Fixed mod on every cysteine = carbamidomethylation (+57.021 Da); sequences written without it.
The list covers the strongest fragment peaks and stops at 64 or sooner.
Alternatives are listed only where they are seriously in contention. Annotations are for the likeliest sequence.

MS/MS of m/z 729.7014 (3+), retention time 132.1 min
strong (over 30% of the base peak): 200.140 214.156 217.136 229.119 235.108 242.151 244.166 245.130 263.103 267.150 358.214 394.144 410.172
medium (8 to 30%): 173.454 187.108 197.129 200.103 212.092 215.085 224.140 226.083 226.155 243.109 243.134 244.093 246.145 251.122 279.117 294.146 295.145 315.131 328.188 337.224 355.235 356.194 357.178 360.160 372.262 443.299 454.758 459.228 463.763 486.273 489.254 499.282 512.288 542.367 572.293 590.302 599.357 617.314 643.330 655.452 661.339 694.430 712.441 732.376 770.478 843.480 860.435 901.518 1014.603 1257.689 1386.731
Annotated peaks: 267.150 a2, 244.166 y2, 410.172 b3, 394.144 DFM internal, 901.518 y8, 443.299 y4, 355.235 y3-NH3, 770.478 y7, 372.262 y3, 360.160 LMD internal, 357.178 IEN internal, 1014.603 y9, 655.452 y6, 542.367 y5, 1386.731 y12, 295.145 b2, 1257.689 y11, 226.155 y2-H2O, 328.188 DLV internal, 459.228 MDLV internal
Proposed peptide: FFDFMIENELMDLVAKPK
Estimated probability: 99%
Not ruled out: -
Modifications: none
Formula: C102H155N21O28S2
Mass error: +1.5 ppm
Matched intensity: 39%
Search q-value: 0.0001
Organism: Fusobacterium nucleatum
Order not fixed by the main ion series: F4-I6, N8-E9, P17-K18

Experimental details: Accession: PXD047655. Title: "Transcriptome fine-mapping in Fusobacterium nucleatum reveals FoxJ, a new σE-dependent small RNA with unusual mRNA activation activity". Sample source (organism): Fusobacterium nucleatum subsp. nucleatum ATCC 23726. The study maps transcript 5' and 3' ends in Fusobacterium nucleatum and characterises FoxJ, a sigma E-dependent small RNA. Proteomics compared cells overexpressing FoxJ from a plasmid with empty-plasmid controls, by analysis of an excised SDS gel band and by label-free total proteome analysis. The sample: strain: ATCC 23726; material: cells; genome: NZ_CP028109.1. The protein sample was treated with trypsin for digestion. How were the spectra acquired? On Orbitrap Fusion, using HCD.